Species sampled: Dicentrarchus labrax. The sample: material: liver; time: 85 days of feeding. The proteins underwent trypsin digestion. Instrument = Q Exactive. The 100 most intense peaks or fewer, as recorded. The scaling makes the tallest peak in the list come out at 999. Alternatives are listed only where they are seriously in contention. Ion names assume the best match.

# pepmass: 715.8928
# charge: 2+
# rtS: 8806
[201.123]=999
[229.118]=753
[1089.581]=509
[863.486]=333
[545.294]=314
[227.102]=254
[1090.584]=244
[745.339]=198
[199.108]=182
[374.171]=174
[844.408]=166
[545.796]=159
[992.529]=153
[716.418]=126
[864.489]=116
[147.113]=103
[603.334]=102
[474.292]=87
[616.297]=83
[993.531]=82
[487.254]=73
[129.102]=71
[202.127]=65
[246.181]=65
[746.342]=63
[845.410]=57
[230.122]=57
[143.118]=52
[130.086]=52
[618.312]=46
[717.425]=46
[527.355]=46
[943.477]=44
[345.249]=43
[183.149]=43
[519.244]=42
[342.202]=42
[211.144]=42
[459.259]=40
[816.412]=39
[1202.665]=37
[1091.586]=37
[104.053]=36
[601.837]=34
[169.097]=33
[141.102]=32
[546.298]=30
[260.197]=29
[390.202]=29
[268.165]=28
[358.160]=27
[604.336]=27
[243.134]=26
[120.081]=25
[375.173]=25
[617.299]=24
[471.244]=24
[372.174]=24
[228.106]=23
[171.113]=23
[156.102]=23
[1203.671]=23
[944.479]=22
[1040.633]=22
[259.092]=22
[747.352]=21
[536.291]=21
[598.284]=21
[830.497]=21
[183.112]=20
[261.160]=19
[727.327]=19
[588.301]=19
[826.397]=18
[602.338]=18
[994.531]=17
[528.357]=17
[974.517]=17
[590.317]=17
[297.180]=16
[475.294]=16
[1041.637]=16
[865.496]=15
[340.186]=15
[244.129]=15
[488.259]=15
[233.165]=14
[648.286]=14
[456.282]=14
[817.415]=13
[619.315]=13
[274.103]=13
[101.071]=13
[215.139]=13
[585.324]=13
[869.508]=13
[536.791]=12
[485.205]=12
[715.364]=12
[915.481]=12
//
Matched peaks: 147.113 [y1], 246.181 [y2], 345.249 [y3], 474.292 [y4], 603.334 [y5], 863.486 [y7], 992.529 [y8], 1089.581 [y9], 545.294 [y9(2+)], 1202.665 [y10], 601.837 [y10(2+)], 229.118 [b2], 342.202 [b3], 129.102 [y1-18], 130.086 [y1-17], 456.282 [y4-18], 585.324 [y5-18], 974.517 [y8-18], 536.291 [y9-18(2+)], 201.123 [a2], 183.149 [internal-LP-28], 199.108 [internal-PE-28], 211.144 [internal-LP], 215.139 [internal-LE-28], 227.102 [internal-PE], 233.165 [internal-FL-28], 243.134 [internal-LE], 259.092 [internal-EE], 261.160 [internal-FL], 340.186 [internal-LPE], 358.160 [internal-EEV], 372.174 [internal-LEE], 374.171 [internal-PEF], 390.202 [internal-EFL], 471.244 [internal-LEEV], 487.254 [internal-LPEF], 519.244 [internal-EFLE], 616.297 [internal-PEFLE], 745.339 [internal-PEFLEE], 120.081 [immonium F], 202.127 [a2 isotope], 228.106 [internal-PE isotope], 230.122 [b2 isotope], 375.173 [internal-PEF isotope], 475.294 [y4 isotope], 488.259 [internal-LPEF isotope], 536.791 [y9-18(2+) isotope], 545.796 [y9(2+) isotope], 546.298 [y9(2+) 2nd isotope], 602.338 [y10(2+) isotope], 604.336 [y5 isotope], 617.299 [internal-PEFLE isotope], 746.342 [internal-PEFLEE isotope], 747.352 [internal-PEFLEE 2nd isotope], 864.489 [y7 isotope], 865.496 [y7 2nd isotope], 993.531 [y8 isotope], 994.531 [y8 2nd isotope], 1090.584 [y9 isotope], 1091.586 [y9 2nd isotope], 1203.671 [y10 isotope]
Peptide candidates:
1. DILPEFLEEVVK 99%
Modified residues: none
Elemental formula: C67H107N13O21
Precursor mass error: +0.4 ppm
Intensity explained: 83%
Observed mass: 1429.771 Da
Stretches of unproven order: D1-I2, F6-L7